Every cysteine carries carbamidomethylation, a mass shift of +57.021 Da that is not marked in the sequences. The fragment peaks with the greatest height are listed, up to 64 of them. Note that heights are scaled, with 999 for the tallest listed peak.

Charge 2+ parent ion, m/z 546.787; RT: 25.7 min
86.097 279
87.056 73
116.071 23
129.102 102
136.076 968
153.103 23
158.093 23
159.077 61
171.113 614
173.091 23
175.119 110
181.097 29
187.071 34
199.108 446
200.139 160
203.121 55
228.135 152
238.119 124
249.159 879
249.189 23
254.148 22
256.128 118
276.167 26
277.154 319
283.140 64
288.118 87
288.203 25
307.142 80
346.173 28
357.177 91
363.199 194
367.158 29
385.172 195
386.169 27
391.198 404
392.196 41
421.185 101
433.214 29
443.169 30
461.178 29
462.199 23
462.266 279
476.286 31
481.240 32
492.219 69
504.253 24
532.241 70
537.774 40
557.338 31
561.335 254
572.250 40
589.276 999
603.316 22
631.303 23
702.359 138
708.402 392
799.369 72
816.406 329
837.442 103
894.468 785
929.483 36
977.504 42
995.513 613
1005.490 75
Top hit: PTGEFVVSTR
Posterior probability: 99%
Modified residues: none
Molecular formula: C48H77N13O16
Theoretical neutral mass: 1091.5611 Da
Share of listed intensity explained: 46%
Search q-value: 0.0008
Neutral mass: 1091.559 Da
Residues whose order the peaks leave open: none
Ion assignments:
y1-NH3	158.093
int. TG	159.077
a2	171.113
y1	175.119
b2-H2O	181.097
int. GE	187.071
b2	199.108
a3	228.135
b3-H2O	238.119
b3	256.128
y2	276.167
int. TGE	288.118
y3-NH3	346.173
a4	357.177
y3	363.199
b4-H2O	367.158
b4	385.172
y4	462.266
b5	532.241
y5	561.335
a6	603.316
b6	631.303
y6	708.402
y7	837.442
y8	894.468
y9-H2O	977.504
y9	995.513

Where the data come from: In terms of species, the sample is from Psylliodes chrysocephalus. The sample: material: whole body, adult females (pool of 4). Proteins were cut into peptides with trypsin. Instrument: Q Exactive; fragmentation: HCD.